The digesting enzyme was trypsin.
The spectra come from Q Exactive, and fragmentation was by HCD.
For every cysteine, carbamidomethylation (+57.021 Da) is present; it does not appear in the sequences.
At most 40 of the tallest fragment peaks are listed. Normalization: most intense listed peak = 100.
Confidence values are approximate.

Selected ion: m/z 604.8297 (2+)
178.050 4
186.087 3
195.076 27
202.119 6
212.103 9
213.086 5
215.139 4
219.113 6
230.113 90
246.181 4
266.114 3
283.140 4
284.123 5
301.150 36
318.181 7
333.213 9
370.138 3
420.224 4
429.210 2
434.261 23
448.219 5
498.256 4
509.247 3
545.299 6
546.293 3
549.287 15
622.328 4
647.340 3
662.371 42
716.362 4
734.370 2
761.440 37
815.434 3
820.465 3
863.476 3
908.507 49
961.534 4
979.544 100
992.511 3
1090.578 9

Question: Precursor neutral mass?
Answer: 1207.645 Da. Working: subtract the proton mass 1.00728 from the m/z, then multiply by 2.

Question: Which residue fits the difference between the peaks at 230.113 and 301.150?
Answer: Observed difference: 71.037. Matching residue: alanine (A). Residue mass: 71.037.

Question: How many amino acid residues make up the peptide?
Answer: 11 amino acid residues.

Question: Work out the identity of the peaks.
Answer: 979.544 [y9] | 230.113 [b2] | 908.507 [y8] | 662.371 [y6] | 761.440 [y7] | 301.150 [b3] | 434.261 [y4] | 549.287 [y5] | 333.213 [y3] | 1090.578 [y10-NH3] | 212.103 [b2-H2O] | 318.181 [int. AFV] | 545.299 [y10-H2O++] | 202.119 [a2] | 219.113 [int. AF] | 448.219 [b4] | 284.123 [b3-NH3] | 213.086 [b2-NH3] | 246.181 [y2] | 961.534 [y9-H2O] | 420.224 [a4] | 283.140 [b3-H2O]

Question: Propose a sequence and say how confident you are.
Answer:
1. TQAFVLDTSVK - confident